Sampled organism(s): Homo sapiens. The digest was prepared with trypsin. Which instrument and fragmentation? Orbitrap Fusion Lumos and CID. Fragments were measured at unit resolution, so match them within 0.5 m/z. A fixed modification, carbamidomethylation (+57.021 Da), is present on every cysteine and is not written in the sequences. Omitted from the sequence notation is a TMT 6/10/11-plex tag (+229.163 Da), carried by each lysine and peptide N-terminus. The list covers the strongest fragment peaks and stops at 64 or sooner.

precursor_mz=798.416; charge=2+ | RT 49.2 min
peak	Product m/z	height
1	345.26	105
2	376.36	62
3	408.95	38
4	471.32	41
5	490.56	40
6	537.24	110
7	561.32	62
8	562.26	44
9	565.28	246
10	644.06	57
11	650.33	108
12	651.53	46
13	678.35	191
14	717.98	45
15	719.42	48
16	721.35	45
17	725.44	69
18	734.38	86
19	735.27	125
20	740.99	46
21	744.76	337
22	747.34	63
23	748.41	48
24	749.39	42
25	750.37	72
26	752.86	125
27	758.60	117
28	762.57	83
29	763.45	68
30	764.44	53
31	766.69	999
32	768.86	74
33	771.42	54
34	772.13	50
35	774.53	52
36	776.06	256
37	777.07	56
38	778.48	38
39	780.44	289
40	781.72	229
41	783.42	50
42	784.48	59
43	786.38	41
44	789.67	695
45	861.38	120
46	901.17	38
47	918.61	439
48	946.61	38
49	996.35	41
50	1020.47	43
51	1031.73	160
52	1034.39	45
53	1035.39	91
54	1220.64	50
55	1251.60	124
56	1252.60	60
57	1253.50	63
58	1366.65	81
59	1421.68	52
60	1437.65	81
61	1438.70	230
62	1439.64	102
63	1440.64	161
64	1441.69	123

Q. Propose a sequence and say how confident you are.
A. DGYIGPNCNK 0.99

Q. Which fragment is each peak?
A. y1 = 376.36, y3 = 650.33, y5 = 861.38, y6 = 918.61, y7 = 1031.73, y9 = 1251.60, b1 = 345.26, b3 = 565.28, b4 = 678.35, b5 = 735.27, b7 = 946.61, b9 = 1220.64, y4-NH3 = 747.34, a3 = 537.24, prec-H2O(2+) = 789.67, y9 isotope = 1252.60